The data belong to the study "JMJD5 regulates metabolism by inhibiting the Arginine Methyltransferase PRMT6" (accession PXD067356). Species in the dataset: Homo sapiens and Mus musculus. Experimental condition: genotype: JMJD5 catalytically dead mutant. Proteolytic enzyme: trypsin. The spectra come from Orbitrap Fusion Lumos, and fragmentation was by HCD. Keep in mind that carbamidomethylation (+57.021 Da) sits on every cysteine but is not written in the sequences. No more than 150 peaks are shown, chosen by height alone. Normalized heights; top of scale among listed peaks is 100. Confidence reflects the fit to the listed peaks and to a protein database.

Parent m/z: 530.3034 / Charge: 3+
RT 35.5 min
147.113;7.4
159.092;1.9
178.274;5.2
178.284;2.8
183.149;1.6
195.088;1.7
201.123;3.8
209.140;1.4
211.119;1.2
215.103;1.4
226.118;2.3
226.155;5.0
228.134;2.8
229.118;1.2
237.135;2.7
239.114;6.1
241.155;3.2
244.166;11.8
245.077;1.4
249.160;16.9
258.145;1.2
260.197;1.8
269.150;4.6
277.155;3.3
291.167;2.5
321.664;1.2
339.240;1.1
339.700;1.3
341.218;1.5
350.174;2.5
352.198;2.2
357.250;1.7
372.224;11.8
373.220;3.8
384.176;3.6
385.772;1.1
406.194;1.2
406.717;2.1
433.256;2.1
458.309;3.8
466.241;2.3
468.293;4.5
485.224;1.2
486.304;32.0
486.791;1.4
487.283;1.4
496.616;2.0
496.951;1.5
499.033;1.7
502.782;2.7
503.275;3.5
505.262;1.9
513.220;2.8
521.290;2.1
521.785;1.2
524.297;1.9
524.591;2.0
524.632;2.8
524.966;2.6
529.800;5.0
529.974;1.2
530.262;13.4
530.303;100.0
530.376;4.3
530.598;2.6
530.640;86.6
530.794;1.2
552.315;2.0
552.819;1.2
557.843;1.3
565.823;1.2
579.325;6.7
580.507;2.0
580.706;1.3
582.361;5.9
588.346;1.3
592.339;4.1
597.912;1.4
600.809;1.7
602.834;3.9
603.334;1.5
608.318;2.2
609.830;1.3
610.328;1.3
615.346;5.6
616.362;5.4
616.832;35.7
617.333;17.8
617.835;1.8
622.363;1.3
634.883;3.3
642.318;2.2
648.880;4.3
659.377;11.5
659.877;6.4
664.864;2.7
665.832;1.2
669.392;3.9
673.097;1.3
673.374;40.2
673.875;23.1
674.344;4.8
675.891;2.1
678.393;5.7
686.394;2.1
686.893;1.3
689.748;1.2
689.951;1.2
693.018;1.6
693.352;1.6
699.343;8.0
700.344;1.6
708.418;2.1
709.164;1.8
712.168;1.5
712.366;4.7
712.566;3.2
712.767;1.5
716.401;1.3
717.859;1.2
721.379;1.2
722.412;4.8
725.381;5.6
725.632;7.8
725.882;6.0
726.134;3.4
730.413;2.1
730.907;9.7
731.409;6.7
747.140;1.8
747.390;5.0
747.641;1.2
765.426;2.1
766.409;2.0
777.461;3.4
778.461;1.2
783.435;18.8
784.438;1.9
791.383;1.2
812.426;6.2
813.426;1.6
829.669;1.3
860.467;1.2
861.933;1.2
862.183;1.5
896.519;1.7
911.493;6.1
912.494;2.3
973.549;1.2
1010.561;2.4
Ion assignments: 147.113 -> y1, 244.166 -> y2, 357.250 -> y3, 860.467 -> y7, 973.549 -> y8, 487.283 -> y8++, 503.275 -> b4, 616.362 -> b5, 486.791 -> b8++, 552.315 -> b9++, 616.832 -> b10++, 673.374 -> b11++, 226.155 -> y2-H2O, 339.240 -> y3-H2O, 608.318 -> b10-NH3++, 664.864 -> b11-NH3++, 524.297 -> precursor-H2O+++, 524.632 -> precursor-NH3+++, 530.303 -> precursor+++, 524.966 -> precursor-NH3+++ isotope, 530.640 -> precursor+++ isotope, 552.819 -> b9++ isotope, 617.333 -> b10++ isotope, 617.835 -> b10++ 2nd isotope, 673.875 -> b11++ isotope
Suggested sequence: RFQAIISRMELPK
Estimated confidence: 0.80
Other candidates: none of these, probability 0.20